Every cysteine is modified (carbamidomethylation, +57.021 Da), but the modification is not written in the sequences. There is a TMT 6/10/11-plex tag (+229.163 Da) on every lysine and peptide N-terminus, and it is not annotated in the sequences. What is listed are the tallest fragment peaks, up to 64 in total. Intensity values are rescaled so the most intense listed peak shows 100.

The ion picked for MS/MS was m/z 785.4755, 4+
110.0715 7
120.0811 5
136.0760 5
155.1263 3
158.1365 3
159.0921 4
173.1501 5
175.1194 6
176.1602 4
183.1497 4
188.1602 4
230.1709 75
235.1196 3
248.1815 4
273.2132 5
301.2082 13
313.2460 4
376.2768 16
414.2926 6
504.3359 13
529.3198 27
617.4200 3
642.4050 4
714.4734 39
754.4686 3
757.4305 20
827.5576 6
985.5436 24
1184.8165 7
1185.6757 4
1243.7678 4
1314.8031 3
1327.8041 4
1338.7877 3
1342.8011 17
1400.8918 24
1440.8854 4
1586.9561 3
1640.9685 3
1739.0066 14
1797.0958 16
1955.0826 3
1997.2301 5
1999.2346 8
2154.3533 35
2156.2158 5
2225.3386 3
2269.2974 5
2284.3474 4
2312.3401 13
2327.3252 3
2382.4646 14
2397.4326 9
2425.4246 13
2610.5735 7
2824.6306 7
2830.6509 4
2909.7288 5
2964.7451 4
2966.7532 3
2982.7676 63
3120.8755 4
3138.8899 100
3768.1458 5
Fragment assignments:
* 376.28 = y1 +K
* 504.34 = y2 +Q
* 617.42 = y3 +I
* 714.47 = y4 +P
* 827.56 = y5 +L
* 1184.82 = y6 +K
* 1400.89 = y8 +SE
* 1586.96 = y10 +AD
* 1797.10 = y12 +PL
* 2154.35 = y13 +K
* 2382.46 = y15 +LD
* 2610.57 = y17 +ID
* 301.21 = b1 +A
* 414.29 = b2 +L
* 529.32 = b3 +D
* 642.41 = b4 +I
* 757.43 = b5 +D
* 985.54 = b7 +LD
* 1342.80 = b8 +K
* 1739.01 = b12
* 1955.08 = b14 +SE
* 2312.34 = b15 +K
* 2425.42 = b16 +L
* 273.21 = a1
* 1314.80 = a8
* 2284.35 = a15
* 2397.43 = a16
* 3138.89 = parent
* 230.17 = whole tag
Match: ALDIDLDKPLADSEKLPIQK
Assignment confidence: secure, 99%
Theoretical neutral mass: 3137.8723 Da; Precursor error: +0.2 ppm; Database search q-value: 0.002; Taxon: Homo sapiens; Neutral mass: 3137.873 Da

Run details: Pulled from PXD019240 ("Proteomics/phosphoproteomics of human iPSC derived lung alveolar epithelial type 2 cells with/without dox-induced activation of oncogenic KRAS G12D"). Organism of origin: Homo sapiens. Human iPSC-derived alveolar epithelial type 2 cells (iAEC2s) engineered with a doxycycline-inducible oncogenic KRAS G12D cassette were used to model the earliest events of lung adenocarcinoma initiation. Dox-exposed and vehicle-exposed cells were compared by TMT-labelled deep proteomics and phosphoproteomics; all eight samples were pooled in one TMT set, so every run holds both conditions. Sample conditions: strain: iPSC line with NKX2-1 GFP and SFTPC tdTomato reporters; material: iPSC-derived alveolar epithelial type 2 cells; genotype: doxycycline-inducible KRAS G12D in AAVS1; extract: whole proteome; tmt mix: doxycycline vs vehicle. Cleavage enzyme: trypsin. MS/MS acquired on Q Exactive HF-X. Fragment peaks have been charge-reduced to 1+ wherever their charge could be determined.